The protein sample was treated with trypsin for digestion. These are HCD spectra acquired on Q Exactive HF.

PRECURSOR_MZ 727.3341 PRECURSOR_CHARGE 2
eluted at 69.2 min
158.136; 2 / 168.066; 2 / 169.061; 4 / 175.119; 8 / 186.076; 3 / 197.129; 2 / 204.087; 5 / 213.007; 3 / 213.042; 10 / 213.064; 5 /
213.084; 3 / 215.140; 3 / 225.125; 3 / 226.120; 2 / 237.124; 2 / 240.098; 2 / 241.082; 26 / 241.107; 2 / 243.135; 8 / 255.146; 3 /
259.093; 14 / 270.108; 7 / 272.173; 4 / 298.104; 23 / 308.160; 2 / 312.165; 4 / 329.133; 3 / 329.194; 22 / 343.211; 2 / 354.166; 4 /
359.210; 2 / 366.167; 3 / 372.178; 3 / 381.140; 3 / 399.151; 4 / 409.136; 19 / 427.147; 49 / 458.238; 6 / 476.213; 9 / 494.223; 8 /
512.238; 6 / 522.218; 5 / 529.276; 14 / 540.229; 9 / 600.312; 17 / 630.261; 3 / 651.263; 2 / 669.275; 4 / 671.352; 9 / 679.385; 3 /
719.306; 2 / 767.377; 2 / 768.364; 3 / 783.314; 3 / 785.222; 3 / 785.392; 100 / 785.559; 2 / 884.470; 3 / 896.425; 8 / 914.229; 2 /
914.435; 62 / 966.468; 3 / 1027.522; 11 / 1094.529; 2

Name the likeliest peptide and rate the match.
[Gln->pyro-Glu]-QGEELEGGAAAEGPR, very high, 99%

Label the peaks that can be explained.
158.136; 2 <unknown> / 168.066; 2 <unknown> / 169.061; 4 <b2> / 175.119; 8 <y1> / 186.076; 3 <unknown> / 197.129; 2 <unknown> / 204.087; 5 <unknown> / 213.007; 3 <unknown> / 213.042; 10 <unknown> / 213.064; 5 <unknown> /
213.084; 3 <unknown> / 215.140; 3 <int EL-CO> / 225.125; 3 <int EL-H2O> / 226.120; 2 <unknown> / 237.124; 2 <unknown> / 240.098; 2 <unknown> / 241.082; 26 <int EE-H2O> / 241.107; 2 <unknown> / 243.135; 8 <int EL> / 255.146; 3 <y2-NH3> /
259.093; 14 <int EE> / 270.108; 7 <a3> / 272.173; 4 <y2> / 298.104; 23 <b3> / 308.160; 2 <unknown> / 312.165; 4 <y3-NH3> / 329.133; 3 <unknown> / 329.194; 22 <y3> / 343.211; 2 <unknown> / 354.166; 4 <int EEL-H2O> /
359.210; 2 <unknown> / 366.167; 3 <unknown> / 372.178; 3 <int EEL> / 381.140; 3 <unknown> / 399.151; 4 <a4> / 409.136; 19 <b4-H2O> / 427.147; 49 <b4> / 458.238; 6 <y4> / 476.213; 9 <unknown> / 494.223; 8 <unknown> /
512.238; 6 <a5> / 522.218; 5 <b5-H2O> / 529.276; 14 <y5> / 540.229; 9 <b5> / 600.312; 17 <y6> / 630.261; 3 <unknown> / 651.263; 2 <b6-H2O> / 669.275; 4 <b6> / 671.352; 9 <y7> / 679.385; 3 <unknown> /
719.306; 2 <unknown> / 767.377; 2 <y9-H2O> / 768.364; 3 <y9-NH3> / 783.314; 3 <b8> / 785.222; 3 <unknown> / 785.392; 100 <y9> / 785.559; 2 <unknown> / 884.470; 3 <unknown> / 896.425; 8 <y10-H2O> / 914.229; 2 <unknown> /
914.435; 62 <y10> / 966.468; 3 <unknown> / 1027.522; 11 <y11> / 1094.529; 2 <unknown>

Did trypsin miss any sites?
It has none.

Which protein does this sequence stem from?
Fumarylacetoacetase (CHLRE_17g732802v5, A0A2K3CR34), residues 398 to 412.

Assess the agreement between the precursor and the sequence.
m/z calculated: 727.3313. Resulting error: +3.8 ppm.